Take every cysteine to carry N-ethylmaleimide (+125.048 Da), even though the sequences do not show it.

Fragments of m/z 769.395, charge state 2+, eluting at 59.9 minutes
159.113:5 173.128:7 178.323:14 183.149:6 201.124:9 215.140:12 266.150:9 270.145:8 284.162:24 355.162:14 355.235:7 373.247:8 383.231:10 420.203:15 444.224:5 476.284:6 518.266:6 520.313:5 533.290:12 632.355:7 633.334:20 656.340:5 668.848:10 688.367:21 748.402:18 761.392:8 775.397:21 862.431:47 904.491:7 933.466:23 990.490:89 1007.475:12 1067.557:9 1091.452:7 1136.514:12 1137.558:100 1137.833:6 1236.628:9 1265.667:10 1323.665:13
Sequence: LTSVFGASSPDLTSR (confidence 99%)
Monoisotopic mass: 1536.7784 Da; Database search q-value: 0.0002; Taxon: Rhodotorula toruloides
Fragment ions: y11 (1137.56) | y10 (990.49) | y8 (862.43) | b3-H2O (284.16) | y9 (933.47) | y7 (775.40) | y6 (688.37) | y13 (1323.67) | b2 (215.14) | b4-H2O (383.23) | y12 (1236.63) | y4 (476.28)

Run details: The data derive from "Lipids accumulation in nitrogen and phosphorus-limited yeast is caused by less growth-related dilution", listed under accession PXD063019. Organisms in this study: Yarrowia lipolytica and Rhodotorula toruloides. Conditions of this sample: strain: IFO0880; material: cells; method: label-free data-dependent acquisition, Orbitrap Fusion Lumos. Digestion protease: trypsin. The technique used to fragment the peptides was HCD.